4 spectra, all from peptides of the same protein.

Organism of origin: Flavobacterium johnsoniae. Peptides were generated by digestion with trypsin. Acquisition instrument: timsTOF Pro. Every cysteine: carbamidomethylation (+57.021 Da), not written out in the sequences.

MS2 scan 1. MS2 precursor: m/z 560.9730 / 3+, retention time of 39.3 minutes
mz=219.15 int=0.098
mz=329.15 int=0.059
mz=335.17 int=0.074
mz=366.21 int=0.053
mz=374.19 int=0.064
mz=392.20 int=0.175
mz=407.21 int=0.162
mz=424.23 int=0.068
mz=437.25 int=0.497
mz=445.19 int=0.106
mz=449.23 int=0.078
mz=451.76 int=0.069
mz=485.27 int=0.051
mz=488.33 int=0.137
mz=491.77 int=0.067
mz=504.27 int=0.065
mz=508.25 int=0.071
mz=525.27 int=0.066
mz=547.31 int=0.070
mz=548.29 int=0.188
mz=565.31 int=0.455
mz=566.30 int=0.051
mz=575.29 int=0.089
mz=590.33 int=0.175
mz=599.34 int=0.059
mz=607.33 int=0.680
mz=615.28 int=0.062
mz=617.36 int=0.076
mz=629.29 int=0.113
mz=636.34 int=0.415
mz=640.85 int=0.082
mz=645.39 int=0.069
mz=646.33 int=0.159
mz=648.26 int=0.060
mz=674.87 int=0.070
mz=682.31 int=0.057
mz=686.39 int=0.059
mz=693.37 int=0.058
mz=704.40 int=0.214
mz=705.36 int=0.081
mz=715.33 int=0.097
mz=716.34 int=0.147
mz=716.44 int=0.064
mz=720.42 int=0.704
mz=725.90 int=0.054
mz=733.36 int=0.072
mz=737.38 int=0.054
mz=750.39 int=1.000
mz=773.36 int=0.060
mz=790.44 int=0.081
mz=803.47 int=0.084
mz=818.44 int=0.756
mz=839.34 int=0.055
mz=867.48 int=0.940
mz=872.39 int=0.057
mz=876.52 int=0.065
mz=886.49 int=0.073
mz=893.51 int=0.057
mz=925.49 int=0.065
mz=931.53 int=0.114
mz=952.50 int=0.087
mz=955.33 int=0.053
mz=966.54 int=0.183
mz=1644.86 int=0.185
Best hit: NTVKFDLLNAQYVR
Estimated confidence: 99%
Ion assignments: 750.39 y6; 818.44 b7; 437.25 y3; 565.31 y4; 636.34 y5; 548.29 y4-NH3; 590.33 b5; 931.53 b8; 790.44 a7; 705.36 b6; 733.36 y6-NH3; 674.87 y11-H2O++

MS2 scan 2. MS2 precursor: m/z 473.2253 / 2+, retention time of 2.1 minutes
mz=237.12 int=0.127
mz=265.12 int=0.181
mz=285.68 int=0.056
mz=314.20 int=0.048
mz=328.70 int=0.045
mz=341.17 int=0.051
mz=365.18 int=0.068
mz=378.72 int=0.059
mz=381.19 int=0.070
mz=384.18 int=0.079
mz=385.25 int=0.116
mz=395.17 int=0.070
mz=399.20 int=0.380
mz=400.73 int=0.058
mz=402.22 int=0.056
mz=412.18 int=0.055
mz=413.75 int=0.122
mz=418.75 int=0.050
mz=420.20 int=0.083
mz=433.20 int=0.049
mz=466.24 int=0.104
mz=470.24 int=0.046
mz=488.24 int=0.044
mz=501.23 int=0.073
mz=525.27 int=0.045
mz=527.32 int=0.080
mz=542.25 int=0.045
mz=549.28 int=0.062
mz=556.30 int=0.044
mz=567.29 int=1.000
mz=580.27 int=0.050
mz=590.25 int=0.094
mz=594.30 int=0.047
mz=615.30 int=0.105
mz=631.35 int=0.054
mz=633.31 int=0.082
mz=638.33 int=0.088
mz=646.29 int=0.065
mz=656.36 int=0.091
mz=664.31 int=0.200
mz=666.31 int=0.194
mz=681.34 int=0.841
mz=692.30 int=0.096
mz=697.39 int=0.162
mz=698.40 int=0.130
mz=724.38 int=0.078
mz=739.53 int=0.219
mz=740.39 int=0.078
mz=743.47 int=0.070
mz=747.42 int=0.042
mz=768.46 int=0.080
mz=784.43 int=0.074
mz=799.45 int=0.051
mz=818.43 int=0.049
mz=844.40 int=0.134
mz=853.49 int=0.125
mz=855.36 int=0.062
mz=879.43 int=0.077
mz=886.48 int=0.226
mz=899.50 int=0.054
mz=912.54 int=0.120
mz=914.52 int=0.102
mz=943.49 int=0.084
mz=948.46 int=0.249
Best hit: TYNPAHDK
Estimated confidence: 99%
Ion assignments: 567.29 y5; 681.34 y6; 399.20 y3; 664.31 y6-NH3; 265.12 b2; 844.40 y7; 237.12 a2; 420.20 NPAH internal; 381.19 y3-H2O; 549.28 y5-H2O; 341.17 y6++; 470.24 y4

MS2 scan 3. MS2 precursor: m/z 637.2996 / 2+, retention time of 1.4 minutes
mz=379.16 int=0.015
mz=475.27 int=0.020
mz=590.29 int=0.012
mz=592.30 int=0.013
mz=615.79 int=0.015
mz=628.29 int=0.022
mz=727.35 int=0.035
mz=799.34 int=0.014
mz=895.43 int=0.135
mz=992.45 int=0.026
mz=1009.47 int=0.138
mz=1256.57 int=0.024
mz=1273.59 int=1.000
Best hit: TYNPAHDKGDR
Estimated confidence: 99%
Ion assignments: 1273.59 precursor; 1009.47 y9; 895.43 y8; 727.35 y6; 992.45 y9-NH3; 628.29 precursor-H2O++; 475.27 y4; 379.16 b3; 799.34 b7; 590.29 y5

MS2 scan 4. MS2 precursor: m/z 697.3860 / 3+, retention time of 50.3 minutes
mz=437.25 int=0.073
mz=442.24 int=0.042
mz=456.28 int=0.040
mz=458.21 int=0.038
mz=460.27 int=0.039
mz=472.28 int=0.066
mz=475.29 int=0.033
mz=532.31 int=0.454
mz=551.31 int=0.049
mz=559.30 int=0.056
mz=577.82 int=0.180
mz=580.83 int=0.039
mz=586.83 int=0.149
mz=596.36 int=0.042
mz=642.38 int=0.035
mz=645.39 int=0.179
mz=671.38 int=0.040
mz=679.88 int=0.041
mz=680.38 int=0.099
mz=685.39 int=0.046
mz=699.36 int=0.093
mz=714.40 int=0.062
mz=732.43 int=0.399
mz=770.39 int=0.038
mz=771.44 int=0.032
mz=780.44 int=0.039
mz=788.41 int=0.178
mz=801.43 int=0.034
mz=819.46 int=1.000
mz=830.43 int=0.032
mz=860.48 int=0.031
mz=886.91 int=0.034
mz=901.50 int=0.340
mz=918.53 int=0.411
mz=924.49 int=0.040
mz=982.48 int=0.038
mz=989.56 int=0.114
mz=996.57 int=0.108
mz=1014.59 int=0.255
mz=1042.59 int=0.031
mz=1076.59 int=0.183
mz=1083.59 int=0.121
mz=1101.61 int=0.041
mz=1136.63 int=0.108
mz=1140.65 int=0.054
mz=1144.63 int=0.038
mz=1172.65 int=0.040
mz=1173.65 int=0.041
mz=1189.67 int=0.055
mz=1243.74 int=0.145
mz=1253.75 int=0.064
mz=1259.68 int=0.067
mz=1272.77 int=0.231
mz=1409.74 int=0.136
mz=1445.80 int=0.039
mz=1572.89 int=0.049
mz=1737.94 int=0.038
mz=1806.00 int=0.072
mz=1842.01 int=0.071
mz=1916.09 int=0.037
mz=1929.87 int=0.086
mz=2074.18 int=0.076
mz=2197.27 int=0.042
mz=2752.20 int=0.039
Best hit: TKIESAGTLLSAVSSIGNLTK
Estimated confidence: 90%
Ion assignments: 819.46 y8; 532.31 y5; 918.53 y9; 732.43 y7; 901.50 b9; 1014.59 b10; 1076.59 y11; 577.82 b12-H2O++; 645.39 y6; 788.41 b8; 586.83 b12++; 1083.59 b11-H2O; 989.56 y10; 996.57 b10-H2O; 472.28 b4; 714.40 b15-H2O++; 1189.67 y12; 551.31 b11++; 442.24 b9-H2O++; 679.88 b14++; 1173.65 b12 isotope; 1101.61 b11; 1172.65 b12; 1445.80 b15; 801.43 y8-H2O; 475.29 y4

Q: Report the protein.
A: Surface antigen (SAMN05444388_101477, A0A1M5GMC7).

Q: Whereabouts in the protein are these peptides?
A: NTVKFDLLNAQYVR (513-526), TKIESAGTLLSAVSSIGNLTK (635-655), TYNPAHDK (821-828), TYNPAHDKGDR (821-831).

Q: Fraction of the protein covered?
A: Out of 851 residues, 46; that is 5%.